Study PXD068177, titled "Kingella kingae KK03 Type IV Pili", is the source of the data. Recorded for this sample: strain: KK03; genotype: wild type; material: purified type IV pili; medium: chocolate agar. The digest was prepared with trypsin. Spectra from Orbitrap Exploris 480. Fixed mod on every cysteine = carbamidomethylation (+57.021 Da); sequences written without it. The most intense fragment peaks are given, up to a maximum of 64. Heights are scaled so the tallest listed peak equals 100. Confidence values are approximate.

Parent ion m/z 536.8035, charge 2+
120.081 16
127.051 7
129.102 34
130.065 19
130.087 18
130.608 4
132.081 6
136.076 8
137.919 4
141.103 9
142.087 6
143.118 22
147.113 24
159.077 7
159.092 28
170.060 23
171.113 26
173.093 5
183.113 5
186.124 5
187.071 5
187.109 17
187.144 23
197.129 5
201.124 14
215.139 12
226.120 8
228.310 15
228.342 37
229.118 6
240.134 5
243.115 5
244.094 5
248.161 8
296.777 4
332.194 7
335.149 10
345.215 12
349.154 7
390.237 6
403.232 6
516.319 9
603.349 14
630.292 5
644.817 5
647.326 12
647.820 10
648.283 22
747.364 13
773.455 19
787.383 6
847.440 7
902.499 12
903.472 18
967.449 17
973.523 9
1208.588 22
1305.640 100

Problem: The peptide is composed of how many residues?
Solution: It has 12 residues.

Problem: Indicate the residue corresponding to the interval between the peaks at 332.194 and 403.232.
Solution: The gap equals 71.038 and corresponds to alanine (A), which has a residue mass of 71.037.

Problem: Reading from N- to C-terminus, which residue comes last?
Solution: Lysine (K)

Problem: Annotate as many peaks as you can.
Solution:
147.113: y1 +K
332.194: y4 +GGA
403.232: y5 +A
516.319: y6 +L
603.349: y7 +S
773.455: y9 +GL
902.499: y10 +E
171.113: b2 +VA
129.102: y1-18
130.087: y1-17
201.124: y2-17
143.118: a2

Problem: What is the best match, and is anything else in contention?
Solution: VAEGLSLAGGAK (high, 99%)

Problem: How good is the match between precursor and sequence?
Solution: 0.0 ppm, based on a calculated m/z of 536.8035.

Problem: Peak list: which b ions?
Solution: b2.